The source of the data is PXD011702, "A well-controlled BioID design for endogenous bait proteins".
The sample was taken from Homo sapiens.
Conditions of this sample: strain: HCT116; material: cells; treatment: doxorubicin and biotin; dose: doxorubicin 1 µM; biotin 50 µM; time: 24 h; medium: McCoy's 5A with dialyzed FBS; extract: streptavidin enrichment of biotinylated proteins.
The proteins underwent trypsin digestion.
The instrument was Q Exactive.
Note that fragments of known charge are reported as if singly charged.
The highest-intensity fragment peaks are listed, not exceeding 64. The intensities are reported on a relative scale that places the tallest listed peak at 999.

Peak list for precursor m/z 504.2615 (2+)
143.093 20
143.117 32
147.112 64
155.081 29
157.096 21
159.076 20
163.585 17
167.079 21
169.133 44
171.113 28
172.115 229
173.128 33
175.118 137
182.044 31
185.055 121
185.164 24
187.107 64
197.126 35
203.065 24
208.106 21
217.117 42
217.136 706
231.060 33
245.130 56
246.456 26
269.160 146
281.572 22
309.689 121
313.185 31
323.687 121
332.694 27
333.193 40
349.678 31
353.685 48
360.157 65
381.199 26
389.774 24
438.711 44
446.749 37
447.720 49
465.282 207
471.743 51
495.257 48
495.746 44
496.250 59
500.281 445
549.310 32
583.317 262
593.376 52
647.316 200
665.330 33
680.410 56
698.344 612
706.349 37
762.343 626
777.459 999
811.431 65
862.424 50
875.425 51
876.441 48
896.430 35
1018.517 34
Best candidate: DDPSKPVHL (confident)
Mods: none
Calculated monoisotopic mass: 1006.5084 Da
Mass error: +0.1 ppm
Matched intensity: 25%
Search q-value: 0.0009
Protein's organism: Homo sapiens
Precursor neutral mass: 1006.508 Da
Peak assignments: 269.160: y2, 465.282: y4, 593.376: y5, 680.410: y6, 777.459: y7, 446.749: y8++, 231.060: b2, 438.711: b8++, 203.065: a2, 495.257: prec-H2O++, 495.746: prec-NH3++, 313.185: int PSK